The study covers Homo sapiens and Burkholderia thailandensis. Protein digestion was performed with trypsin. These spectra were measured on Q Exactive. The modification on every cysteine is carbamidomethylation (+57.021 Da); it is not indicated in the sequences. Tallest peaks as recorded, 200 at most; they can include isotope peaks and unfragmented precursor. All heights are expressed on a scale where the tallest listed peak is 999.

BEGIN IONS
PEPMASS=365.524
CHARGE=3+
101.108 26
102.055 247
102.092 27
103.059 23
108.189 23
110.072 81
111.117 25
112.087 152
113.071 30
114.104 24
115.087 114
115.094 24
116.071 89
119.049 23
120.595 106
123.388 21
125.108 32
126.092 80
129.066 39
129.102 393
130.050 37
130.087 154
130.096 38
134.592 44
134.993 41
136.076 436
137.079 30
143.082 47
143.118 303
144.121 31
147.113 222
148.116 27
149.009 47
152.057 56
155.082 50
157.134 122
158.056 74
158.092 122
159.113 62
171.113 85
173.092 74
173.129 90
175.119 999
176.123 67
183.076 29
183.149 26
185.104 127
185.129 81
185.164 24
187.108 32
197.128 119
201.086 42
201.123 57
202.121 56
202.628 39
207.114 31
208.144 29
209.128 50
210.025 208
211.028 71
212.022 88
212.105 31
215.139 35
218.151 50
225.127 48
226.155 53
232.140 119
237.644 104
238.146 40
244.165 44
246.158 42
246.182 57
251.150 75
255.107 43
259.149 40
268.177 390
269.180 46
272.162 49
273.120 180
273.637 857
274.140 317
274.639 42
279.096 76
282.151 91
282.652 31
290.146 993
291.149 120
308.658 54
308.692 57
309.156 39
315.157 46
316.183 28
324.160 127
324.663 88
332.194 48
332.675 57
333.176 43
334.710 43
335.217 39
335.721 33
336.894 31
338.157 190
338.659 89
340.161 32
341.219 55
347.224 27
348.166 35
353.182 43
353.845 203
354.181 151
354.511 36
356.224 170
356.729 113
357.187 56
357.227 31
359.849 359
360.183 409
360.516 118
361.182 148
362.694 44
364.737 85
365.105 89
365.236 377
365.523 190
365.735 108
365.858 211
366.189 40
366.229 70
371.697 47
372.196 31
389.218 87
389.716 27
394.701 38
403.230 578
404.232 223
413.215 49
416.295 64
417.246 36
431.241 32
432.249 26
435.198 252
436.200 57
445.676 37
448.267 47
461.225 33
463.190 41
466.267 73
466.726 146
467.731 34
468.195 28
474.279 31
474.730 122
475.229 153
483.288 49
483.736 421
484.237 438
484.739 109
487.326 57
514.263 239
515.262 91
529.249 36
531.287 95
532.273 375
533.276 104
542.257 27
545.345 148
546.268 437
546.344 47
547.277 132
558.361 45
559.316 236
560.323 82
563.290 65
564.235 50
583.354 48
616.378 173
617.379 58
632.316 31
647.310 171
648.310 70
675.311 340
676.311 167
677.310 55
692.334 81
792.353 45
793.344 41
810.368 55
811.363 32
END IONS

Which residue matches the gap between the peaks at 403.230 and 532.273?
The spacing comes out at 129.043. That corresponds to glutamate (E), residue mass 129.043.

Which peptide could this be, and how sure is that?
1. KRYDEIDR (99%)

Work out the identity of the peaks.
175.119 [y1], 290.146 [y2], 403.230 [y3], 202.121 [y3 2+], 532.273 [y4], 810.368 [y6], 483.736 [y7 2+], 448.267 [b3], 563.290 [b4], 282.151 [b4 2+], 692.334 [b5], 158.092 [y1-NH3], 273.120 [y2-NH3], 514.263 [y4-H2O], 792.353 [y6-H2O], 793.344 [y6-NH3], 474.730 [y7-H2O 2+], 268.177 [b2-NH3], 134.592 [b2-NH3 2+], 431.241 [b3-NH3], 546.268 [b4-NH3], 273.637 [b4-NH3 2+], 675.311 [b5-NH3], 338.157 [b5-NH3 2+], 394.701 [b6-NH3 2+], 101.108 [a1], 359.849 [prec-NH3 3+], 365.523 [prec 3+], 279.096 [int. YD], 435.198 [int. RYD], 102.055 [E immonium], 112.087 [R-NH3 immonium], 136.076 [Y immonium], 103.059 [E immonium isotope], 137.079 [Y immonium isotope], 176.123 [y1 isotope], 269.180 [b2-NH3 isotope], 274.140 [b4-NH3 2+ isotope], 274.639 [b4-NH3 2+ 2nd isotope], 282.652 [b4 2+ isotope], 291.149 [y2 isotope], 338.659 [b5-NH3 2+ isotope], 360.183 [prec-NH3 3+ isotope], 360.516 [prec-NH3 3+ 2nd isotope], 365.858 [prec 3+ isotope], 366.189 [prec 3+ 2nd isotope], 404.232 [y3 isotope], 436.200 [int. RYD isotope], 484.237 [y7 2+ isotope], 484.739 [y7 2+ 2nd isotope], 515.262 [y4-H2O isotope], 533.276 [y4 isotope], 676.311 [b5-NH3 isotope], 677.310 [b5-NH3 2nd isotope]

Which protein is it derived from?
Lipoprotein (C7S16_1308, A0AAW9D4N5, Burkholderia thailandensis), residues 52 to 59.

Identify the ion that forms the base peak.
m/z 175.119 is labelled y1, which refers to the last residue (R), charge 1+.